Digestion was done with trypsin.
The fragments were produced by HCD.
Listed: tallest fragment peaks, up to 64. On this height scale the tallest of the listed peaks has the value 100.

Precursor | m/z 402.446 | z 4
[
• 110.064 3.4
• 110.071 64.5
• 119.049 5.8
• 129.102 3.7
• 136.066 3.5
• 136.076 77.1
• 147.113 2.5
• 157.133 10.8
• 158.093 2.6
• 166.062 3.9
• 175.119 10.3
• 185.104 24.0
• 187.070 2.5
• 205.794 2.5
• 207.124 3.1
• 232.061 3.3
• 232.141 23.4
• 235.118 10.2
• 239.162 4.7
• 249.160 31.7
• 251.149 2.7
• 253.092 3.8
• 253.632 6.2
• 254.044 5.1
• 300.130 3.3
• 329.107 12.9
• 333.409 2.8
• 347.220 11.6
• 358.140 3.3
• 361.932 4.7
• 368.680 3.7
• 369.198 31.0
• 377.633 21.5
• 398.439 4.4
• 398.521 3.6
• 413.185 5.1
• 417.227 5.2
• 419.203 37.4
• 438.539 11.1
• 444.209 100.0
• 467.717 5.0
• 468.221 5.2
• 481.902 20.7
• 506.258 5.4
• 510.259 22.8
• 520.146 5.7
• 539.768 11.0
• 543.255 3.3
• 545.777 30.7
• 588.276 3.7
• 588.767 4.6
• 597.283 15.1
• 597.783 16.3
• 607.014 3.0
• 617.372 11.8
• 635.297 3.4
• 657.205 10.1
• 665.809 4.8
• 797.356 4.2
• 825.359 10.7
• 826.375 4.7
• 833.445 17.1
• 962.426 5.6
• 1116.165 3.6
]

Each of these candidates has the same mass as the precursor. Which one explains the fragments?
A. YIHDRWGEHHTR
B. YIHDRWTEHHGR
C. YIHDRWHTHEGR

B fits best. How many b and y ions match? 9 for A, 14 for B and 9 for C.

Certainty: near certain, 99%
Interpreted peaks: y1 at 175.119, y2 at 232.141, y3 at 369.198, y3++ at 185.104, y4 at 506.258, y4++ at 253.632, y5 at 635.297, y6++ at 368.680, y8++ at 539.768, y9++ at 597.283, y9+++ at 398.521, y10++ at 665.809, y10+++ at 444.209, y10++++ at 333.409, y11+++ at 481.902, y1-NH3 at 158.093, y9-H2O++ at 588.276, y9-NH3++ at 588.767, a2 at 249.160, IH internal at 251.149, HD internal at 253.092, Imm-H at 110.071, Imm-Y at 136.076, y9++ 13C at 597.783